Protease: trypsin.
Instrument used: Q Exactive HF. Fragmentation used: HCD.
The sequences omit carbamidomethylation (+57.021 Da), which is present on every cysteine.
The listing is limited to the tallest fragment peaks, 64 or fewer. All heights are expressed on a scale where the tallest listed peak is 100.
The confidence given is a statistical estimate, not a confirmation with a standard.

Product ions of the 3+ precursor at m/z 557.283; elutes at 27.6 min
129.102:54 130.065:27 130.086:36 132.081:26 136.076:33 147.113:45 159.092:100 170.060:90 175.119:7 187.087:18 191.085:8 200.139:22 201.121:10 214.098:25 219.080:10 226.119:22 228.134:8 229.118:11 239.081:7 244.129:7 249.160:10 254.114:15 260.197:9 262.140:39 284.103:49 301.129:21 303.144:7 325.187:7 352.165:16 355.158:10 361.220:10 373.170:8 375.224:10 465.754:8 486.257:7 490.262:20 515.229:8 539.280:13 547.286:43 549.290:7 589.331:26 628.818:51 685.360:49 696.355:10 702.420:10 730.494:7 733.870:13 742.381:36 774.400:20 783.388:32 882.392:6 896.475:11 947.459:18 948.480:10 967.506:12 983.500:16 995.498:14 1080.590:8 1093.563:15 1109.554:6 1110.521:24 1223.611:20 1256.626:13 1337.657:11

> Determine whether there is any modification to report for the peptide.
The answer is no.

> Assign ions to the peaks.
147.113: y1 | 262.140: y2 | 375.224: y3 | 549.290: y5 | 774.400: y7 | 465.754: y8(2+) | 1093.563: y9 | 547.286: y9(2+) | 1256.626: y10 | 628.818: y10(2+) | 685.360: y11(2+) | 742.381: y12(2+) | 301.129: b2 | 129.102: y1-H2O | 130.086: y1-NH3 | 244.129: y2-H2O | 733.870: y12-NH3(2+) | 284.103: b2-NH3 | 200.139: int NL-CO | 201.121: int SL | 226.119: int PQ | 228.134: int NL | 229.118: int LD | 136.076: Imm-Y | 159.092: Imm-W

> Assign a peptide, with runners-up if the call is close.
WNLYYRPQSSLDK
Certainty: 99%
Looks chimeric with: MSISGTYDLK/2 at m/z 557.78, with 219.080: b2 | 260.197: y2 | 696.355: y6 | 783.388: y7 | 896.475: y8 | 983.500: y9